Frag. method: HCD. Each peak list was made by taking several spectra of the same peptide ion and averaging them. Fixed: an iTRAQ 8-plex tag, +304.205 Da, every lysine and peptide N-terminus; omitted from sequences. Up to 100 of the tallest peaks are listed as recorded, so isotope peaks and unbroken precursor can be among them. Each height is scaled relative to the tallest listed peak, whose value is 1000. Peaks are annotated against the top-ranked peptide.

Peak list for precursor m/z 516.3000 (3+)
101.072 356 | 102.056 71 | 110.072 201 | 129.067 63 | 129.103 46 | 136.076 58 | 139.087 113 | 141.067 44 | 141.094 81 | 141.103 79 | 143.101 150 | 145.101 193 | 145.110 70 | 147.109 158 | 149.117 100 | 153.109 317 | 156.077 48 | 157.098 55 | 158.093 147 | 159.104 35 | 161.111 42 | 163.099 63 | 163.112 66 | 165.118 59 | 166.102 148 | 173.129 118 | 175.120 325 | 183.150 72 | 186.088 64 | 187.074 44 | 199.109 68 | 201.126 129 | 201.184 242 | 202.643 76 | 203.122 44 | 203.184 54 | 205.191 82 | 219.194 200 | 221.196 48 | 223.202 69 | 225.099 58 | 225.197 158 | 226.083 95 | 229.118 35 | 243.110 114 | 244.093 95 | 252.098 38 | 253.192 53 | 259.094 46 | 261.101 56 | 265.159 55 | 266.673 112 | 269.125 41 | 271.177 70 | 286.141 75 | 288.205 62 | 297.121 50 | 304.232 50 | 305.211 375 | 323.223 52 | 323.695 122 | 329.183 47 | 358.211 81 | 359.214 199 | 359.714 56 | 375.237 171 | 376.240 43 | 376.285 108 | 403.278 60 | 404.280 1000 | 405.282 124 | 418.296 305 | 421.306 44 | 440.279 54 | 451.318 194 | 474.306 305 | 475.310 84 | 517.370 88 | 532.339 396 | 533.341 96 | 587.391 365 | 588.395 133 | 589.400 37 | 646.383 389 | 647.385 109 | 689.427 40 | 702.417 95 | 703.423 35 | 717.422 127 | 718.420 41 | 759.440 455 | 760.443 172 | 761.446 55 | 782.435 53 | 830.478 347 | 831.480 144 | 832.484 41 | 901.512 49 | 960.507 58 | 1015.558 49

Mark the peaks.
Q immonium 101.07, internal AG 129.07, y1-NH3 158.09, internal SL-CO 173.13, y1 175.12, internal NA 186.09, internal SL 201.13, internal DI 229.12, internal QN 243.11, internal AGD 244.09, y2-NH3 271.18, internal GDI 286.14, y2 288.21, intact tag 305.21, y3-NH3 358.21, y3 375.24, y3 isotope 376.24, a1 376.29, b1 404.28, b1 isotope 405.28, y4 474.31, y4 isotope 475.31, b2 532.34, b2 isotope 533.34, y5 587.39, y5 isotope 588.40, y5 2nd isotope 589.40, b3 646.38, b3 isotope 647.39, a4 689.43, y6 702.42, y6 isotope 703.42, b4 717.42, b4 isotope 718.42, y7 759.44, y7 isotope 760.44, y7 2nd isotope 761.45, y8 830.48, y8 isotope 831.48, y8 2nd isotope 832.48, y9 901.51, b7 960.51, y10 1015.56

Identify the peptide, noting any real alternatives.
VQNAAGDIVSLR [very strong, 99%]